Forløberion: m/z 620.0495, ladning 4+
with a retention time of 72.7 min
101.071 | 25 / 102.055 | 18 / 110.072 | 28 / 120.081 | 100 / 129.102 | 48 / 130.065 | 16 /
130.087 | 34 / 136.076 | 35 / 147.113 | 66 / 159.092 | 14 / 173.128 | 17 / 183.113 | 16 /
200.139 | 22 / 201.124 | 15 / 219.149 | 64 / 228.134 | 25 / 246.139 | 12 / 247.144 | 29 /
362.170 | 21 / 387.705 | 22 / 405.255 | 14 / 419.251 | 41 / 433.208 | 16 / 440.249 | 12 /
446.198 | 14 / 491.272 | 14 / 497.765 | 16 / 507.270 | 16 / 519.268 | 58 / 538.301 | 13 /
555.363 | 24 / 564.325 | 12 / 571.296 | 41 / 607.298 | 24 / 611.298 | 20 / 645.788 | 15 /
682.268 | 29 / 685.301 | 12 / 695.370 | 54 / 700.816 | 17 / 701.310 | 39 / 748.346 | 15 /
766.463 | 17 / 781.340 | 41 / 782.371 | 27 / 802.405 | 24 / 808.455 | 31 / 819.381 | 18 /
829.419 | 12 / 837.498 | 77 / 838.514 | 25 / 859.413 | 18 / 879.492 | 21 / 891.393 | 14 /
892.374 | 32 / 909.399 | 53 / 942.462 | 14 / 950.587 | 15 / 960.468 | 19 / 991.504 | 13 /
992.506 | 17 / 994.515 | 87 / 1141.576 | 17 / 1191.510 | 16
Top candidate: ARQYPWGTVQVENEAHCDFVK (highly likely)
PTMs: none
Molecular formula: C110H161N31O33S
Calculated mass: 2476.1594 Da
Mass error: +3.8 ppm
Cleavages seen: 9 of 20
From protein: Septin-6 (Septin6, Q9R1T4)
Observed mass: 2476.169 Da
Peak annotations: imm(Q) at 101.071, imm(E) at 102.055, imm(H) at 110.072, imm(F) at 120.081, y1-18 at 129.102, y1-17 at 130.087, imm(Y) at 136.076, y1 at 147.113, imm(W) at 159.092, a4 at 491.272, b4 at 519.268, y11^2 at 645.788, y12-18^2 at 700.816, y12-17^2 at 701.310, y6 at 748.346, b6 at 802.405, y7 at 819.381, b7 at 859.413, b8-18 at 942.462, b8 at 960.468, y10 at 1191.510
Probable second peptide in the scan: VFDAIMNFRK, 2+, precursor 620.83. Ions: b2 at 247.144, b3 at 362.170, b4 at 433.208, y4 at 564.325, y5 at 695.370, y6 at 808.455, y7 at 879.492, y8 at 994.515, y9 at 1141.576

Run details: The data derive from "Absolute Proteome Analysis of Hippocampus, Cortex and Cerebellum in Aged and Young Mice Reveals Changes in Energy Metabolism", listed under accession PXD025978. Taxon: Mus musculus. Conditions of this sample: strain: C57BL/10J; extract: SDS lysate, MED FASP LysC and trypsin digest. The protein sample was treated with trypsin for digestion. Instrument: Q Exactive HF, HCD.